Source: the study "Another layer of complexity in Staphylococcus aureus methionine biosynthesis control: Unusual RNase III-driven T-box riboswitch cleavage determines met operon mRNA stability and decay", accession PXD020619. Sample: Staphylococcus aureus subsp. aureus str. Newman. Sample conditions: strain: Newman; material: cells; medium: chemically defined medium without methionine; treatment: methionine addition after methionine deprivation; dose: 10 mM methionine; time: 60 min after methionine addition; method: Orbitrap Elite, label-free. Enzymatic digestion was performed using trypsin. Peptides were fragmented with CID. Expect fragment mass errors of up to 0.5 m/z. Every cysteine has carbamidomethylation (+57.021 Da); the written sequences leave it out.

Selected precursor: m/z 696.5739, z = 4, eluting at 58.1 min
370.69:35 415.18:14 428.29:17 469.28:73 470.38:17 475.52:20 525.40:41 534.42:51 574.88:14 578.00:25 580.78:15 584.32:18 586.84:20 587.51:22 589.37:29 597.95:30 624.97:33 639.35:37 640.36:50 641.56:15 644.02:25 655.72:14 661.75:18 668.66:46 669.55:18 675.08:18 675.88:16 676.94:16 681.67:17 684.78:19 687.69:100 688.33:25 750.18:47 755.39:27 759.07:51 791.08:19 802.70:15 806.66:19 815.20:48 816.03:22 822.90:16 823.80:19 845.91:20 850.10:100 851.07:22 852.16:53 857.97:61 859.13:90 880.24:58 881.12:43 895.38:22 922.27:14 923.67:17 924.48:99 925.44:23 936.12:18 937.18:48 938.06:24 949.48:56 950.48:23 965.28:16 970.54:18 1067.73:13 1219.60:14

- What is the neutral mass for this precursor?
  The m/z less the proton mass (1.00728), all multiplied by 4, is 2782.266 Da.

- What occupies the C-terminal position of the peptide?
  K, that is, lysine.

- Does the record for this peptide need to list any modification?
  No.

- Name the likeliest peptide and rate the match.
  LVEAHDIEHQYYMSPGGTDGGEIHK
Confidence in the match: high, 99%
Not ruled out: none in contention

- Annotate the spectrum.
  y11++ 534.42
y12++ 578.00
y16+++ 580.78
b10++ 586.84
y6 640.36
y6 isotope 641.56
b11++ 668.66
b12++ 750.18
y7 755.39
y15++ or b13-H2O++ 806.66
b13++ or y22+++ 815.20
y23+++ 857.97
b14++ 859.13
y9-H2O 895.38
b16++ 936.12
y10 970.54
y11 1067.73

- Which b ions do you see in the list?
  b10, b11, b12, b14 and b16.

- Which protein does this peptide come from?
  Glutamyl-aminopeptidase (NWMN_1638, A0A0H3KH34), residues 280 to 304.